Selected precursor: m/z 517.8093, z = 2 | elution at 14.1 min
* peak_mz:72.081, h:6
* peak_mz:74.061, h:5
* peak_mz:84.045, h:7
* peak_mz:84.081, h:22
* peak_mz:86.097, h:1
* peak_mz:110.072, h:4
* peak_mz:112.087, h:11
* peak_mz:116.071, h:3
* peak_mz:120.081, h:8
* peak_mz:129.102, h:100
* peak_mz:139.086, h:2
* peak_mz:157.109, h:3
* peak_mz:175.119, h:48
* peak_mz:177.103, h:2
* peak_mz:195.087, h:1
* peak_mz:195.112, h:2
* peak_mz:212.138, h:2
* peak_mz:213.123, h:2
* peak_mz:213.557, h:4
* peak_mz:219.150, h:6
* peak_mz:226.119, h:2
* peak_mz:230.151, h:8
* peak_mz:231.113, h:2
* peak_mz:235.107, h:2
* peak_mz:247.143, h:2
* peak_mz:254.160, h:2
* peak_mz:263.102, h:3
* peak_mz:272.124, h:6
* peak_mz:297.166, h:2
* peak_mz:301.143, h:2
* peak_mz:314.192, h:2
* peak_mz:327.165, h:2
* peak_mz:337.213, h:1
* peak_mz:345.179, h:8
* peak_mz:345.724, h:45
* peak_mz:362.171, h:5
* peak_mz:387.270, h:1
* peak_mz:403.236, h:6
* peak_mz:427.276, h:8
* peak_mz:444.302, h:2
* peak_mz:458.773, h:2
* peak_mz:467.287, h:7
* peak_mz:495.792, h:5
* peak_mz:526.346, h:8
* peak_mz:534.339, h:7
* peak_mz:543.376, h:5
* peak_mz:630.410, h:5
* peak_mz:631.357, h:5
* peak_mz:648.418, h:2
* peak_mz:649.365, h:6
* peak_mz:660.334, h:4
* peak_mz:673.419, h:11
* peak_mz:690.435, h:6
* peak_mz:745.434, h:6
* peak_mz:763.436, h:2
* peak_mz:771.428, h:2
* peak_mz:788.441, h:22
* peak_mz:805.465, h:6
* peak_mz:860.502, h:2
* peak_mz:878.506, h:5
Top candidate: TKDFVIRR (confidence 99%)
Matched intensity: 60%; Bonds covered: 6 of 7; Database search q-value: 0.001; Order taken from the database: I6-R7
Ion assignments:
72.081	V immonium
74.061	a1
84.081	K-NH3 immonium
86.097	L/I immonium
112.087	R-NH3 immonium
120.081	F immonium
157.109	y1-H2O
175.119	y1
212.138	b2-H2O
213.123	b2-NH3
219.150	int(FV-CO)
230.151	b2
235.107	int(DF-CO)
247.143	int(FV)
263.102	int(DF)
314.192	y2-NH3
327.165	b3-H2O
337.213	y5-NH3++
345.179	b3
345.724	y5++
362.171	int(DFV)
403.236	y6++
427.276	y3-NH3
444.302	y3
458.773	y7-NH3++
467.287	y7++
526.346	y4-NH3
543.376	y4
673.419	y5-NH3
690.435	y5
788.441	y6-NH3
805.465	y6
860.502	b7

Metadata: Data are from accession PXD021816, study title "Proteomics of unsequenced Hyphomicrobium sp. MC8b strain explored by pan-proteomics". The sample under study is from Hyphomicrobium sp. MC8b. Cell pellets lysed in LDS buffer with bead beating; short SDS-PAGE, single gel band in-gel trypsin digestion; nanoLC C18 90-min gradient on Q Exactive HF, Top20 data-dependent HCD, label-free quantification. Conditions of this sample: strain: MC8b; material: cells; medium: mineral minimal medium; time: exponential phase; genome: PRJEB40967. Digest: trypsin. Analysis was carried out on Q Exactive HF.